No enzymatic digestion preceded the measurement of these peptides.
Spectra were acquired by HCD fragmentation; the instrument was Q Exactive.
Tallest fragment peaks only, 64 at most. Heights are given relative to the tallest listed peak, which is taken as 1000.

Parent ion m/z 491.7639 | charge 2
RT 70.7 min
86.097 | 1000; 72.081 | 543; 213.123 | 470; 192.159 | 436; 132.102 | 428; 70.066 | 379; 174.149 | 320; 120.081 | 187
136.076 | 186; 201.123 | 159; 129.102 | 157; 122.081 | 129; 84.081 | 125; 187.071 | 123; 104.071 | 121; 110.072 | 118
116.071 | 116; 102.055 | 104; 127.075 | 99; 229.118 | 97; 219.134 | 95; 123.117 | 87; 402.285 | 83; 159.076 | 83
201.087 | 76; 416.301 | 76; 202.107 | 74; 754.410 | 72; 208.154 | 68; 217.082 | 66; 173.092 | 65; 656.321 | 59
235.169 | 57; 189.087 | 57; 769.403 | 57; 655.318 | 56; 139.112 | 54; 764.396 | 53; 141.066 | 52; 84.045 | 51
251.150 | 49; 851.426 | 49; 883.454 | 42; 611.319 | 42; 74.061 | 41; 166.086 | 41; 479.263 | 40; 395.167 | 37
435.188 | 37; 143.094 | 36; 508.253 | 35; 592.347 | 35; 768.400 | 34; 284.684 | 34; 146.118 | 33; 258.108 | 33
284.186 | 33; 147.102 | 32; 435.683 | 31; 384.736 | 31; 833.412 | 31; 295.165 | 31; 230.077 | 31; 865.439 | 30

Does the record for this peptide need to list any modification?
No, nothing to report.

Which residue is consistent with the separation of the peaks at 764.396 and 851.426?
The spacing of 87.030 matches serine (S), whose residue mass is 87.032.

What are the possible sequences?
#1 VEIHLGDSL - high, 99%

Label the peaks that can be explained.
y1 +L (132.102), y2 +S (219.134), y7 (754.410), y8 +E (883.454), b2 +VE (229.118), b4 +IH (479.263), b5 +L (592.347), b7 +GD (764.396), b8 +S (851.426), y8-H2O (865.439), b8-H2O (833.412), a2 (201.123), imm(V) (72.081), imm(E-H2O) (84.045), imm(L/I) (86.097), imm(E) (102.055), imm(H) (110.072)